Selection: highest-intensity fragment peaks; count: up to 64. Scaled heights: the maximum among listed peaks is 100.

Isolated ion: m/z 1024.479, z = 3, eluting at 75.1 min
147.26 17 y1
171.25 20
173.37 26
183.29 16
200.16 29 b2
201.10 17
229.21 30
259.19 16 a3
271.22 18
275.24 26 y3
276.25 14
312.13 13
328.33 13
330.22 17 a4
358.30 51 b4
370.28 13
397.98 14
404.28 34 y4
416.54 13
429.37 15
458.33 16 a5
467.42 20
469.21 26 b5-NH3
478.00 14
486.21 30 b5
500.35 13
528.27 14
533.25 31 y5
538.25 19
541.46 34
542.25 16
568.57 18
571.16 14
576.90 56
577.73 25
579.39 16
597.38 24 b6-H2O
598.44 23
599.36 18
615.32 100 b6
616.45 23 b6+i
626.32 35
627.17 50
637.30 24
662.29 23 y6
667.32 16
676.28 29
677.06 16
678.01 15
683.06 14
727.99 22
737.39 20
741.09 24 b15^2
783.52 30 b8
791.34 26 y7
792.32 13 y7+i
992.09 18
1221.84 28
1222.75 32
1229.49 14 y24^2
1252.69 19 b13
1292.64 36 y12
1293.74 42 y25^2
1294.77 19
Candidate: AQSAQEPAVAQ(deam)AVVEEAVATEAEEEEEGAK
How sure: 40%
Could also be: AQSAQEPAVAQAVVEEAVATEAEEEEEGAK at M+1, probability 35%; another sequence or form, probability 25%
The extra dalton could be deamidation or an isotope peak.
Measured neutral mass: 3070.415 Da

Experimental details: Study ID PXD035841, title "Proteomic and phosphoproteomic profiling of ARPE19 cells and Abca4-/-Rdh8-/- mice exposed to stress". Organisms in this study: Homo sapiens and Mus musculus. The sample: genotype: Abca4-/-Rdh8-/- double knockout; material: retina. The sample was digested using trypsin. Fragmentation was carried out by HCD, with Orbitrap Fusion Lumos as the instrument. Fragment tolerance: 0.5 m/z.